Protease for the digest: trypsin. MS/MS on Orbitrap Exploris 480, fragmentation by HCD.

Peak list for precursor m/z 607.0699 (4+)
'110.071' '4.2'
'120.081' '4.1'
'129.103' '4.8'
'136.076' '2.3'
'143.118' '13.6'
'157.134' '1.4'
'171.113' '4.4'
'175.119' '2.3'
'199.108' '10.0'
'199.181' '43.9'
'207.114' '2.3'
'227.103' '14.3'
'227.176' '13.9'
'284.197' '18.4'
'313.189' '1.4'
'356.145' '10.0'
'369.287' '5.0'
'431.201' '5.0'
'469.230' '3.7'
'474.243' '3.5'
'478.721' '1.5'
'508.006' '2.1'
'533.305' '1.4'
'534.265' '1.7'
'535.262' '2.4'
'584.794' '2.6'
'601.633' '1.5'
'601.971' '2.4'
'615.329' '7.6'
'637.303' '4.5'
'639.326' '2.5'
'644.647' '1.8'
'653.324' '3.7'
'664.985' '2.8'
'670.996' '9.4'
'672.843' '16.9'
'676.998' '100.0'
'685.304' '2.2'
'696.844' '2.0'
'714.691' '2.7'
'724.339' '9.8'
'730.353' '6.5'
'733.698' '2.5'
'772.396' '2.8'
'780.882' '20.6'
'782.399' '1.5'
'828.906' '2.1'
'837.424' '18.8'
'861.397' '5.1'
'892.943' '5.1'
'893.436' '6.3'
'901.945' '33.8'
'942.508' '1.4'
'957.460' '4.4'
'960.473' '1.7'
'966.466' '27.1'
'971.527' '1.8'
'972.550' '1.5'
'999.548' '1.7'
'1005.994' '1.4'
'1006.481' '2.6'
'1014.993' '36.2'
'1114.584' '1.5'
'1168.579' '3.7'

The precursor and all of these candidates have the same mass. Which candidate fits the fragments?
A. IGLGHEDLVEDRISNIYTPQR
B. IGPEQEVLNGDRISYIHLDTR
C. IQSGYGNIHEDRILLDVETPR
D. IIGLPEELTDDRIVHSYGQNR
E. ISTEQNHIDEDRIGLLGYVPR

D; IIGLPEELTDDRIVHSYGQNR. Matching b and y ions: 4 for A, 2 for B, 2 for C, 22 for D and 1 for E.

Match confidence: 0.99
Ions assigned:
- y1, 175.119
- y4, 474.243
- y5, 637.303
- y6, 724.339
- y7, 861.397
- y7++, 431.201
- y8, 960.473
- y10++, 615.329
- y11++, 672.843
- y12++, 730.353
- y13++, 780.882
- y14++, 837.424
- y15++, 901.945
- y15+++, 601.633
- y16++, 966.466
- y16+++, 644.647
- y17++, 1014.993
- y17+++, 676.998
- y18+++, 714.691
- y19+++, 733.698
- b2, 227.176
- b3, 284.197
- y14-NH3++, 828.906
- y15-H2O++, 892.943
- y15-NH3++, 893.436
- y16-H2O++, 957.460
- y17-H2O++, 1005.994
- y17-NH3++, 1006.481
- a2, 199.181
- internal IG-CO, 143.118
- internal IG, 171.113
- internal PE-CO, 199.108
- internal PE, 227.103
- internal PEE, 356.145
- internal LPEE, 469.230
- internal PEELTD, 685.304
- Imm-H, 110.071
- Imm-Y, 136.076
- y15+++ 13C, 601.971